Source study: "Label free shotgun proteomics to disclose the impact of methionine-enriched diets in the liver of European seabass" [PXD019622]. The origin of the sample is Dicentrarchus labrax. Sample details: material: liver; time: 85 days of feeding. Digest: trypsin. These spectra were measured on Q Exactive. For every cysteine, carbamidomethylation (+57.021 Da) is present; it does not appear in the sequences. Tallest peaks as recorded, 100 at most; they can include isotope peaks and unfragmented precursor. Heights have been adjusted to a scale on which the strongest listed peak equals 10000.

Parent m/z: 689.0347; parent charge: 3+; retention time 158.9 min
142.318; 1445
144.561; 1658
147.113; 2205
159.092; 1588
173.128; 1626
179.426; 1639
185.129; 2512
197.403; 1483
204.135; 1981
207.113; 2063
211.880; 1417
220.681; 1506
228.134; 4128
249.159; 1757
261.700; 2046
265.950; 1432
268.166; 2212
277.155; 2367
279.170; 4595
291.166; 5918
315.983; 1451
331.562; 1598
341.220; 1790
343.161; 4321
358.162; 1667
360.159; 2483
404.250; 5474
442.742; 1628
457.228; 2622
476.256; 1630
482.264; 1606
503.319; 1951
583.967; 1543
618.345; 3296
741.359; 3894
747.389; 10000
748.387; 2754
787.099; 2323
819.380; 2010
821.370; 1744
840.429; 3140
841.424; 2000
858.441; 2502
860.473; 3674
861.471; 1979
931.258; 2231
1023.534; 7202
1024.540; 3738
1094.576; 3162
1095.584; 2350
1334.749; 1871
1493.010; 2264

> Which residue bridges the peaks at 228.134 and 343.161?
A residue mass of 115.027, that of aspartate (D), matches the observed gap of 115.027.

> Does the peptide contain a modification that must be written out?
Negative.

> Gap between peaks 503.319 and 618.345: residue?
Delta = 115.026; match: aspartate (D) (residue mass 115.027).

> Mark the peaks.
| m/z | ion |
|---|---|
| 147.113 | y1 |
| 204.135 | y2 |
| 291.166 | y3 |
| 404.250 | y4 |
| 503.319 | y5 |
| 618.345 | y6 |
| 747.389 | y7 |
| 860.473 | y8 |
| 1023.534 | y9 |
| 1094.576 | y10 |
| 228.134 | b2 |
| 343.161 | b3 |
| 858.441 | b8 |
| 741.359 | b7-H2O |
| 840.429 | b8-H2O |
| 185.129 | internal LA |
| 249.159 | internal YI-CO |
| 277.155 | internal YI |
| 358.162 | internal IED |
| 360.159 | internal DML |
| 457.228 | internal IEDV |
| 748.387 | y7 isotope |
| 861.471 | y8 isotope |
| 1024.540 | y9 isotope |
| 1095.584 | y10 isotope |

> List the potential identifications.
1. VQDMLATVLAYIEDVLSGK - near certain

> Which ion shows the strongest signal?
The identity of the m/z 747.389 peak is y7: the last 7 residues (EDVLSGK), charge 1+.